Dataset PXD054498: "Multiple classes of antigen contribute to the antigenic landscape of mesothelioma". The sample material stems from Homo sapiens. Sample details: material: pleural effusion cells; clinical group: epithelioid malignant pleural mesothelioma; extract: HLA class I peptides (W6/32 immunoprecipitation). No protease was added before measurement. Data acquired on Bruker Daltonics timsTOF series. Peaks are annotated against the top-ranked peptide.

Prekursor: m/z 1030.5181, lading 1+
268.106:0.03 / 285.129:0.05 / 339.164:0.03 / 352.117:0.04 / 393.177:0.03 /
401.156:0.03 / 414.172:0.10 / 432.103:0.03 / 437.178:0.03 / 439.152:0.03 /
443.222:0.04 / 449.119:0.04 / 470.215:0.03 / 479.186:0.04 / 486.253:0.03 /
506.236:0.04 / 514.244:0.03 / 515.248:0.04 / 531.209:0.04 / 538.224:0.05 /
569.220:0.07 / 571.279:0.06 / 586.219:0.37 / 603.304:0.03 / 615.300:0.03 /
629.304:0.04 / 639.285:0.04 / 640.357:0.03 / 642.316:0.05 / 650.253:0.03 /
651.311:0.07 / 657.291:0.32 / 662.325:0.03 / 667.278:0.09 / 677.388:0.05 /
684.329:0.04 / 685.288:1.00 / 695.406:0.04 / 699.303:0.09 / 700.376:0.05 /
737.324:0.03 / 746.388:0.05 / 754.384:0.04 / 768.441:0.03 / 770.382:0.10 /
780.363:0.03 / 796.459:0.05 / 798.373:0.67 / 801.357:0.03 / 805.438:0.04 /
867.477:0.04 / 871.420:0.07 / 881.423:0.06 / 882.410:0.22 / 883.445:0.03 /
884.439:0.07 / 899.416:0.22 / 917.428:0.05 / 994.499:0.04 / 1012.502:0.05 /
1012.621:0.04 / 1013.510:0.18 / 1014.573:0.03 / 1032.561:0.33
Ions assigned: y7 746.388; y8 883.445; b2 285.129; b3 414.172; b5 586.219; b6 685.288; b7 798.373; b8 899.416; b6-H2O 667.278; b7-H2O 780.363; a6 657.291; a7 770.382; a8 871.420; precursor-H2O 1012.502; EGDV internal 401.156; HEGD internal 439.152
Sequence: FHEGDVITL 99%
Mods: none
Monoisotopic mass: 1029.5131 Da
Share of listed intensity explained: 55%
Backbone bonds with an ion: 7 of 8
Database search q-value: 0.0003
Protein: Endophilin-A2 (SH3GL1, Q99961)
Protein positions: 327-335
Protein's organism: Homo sapiens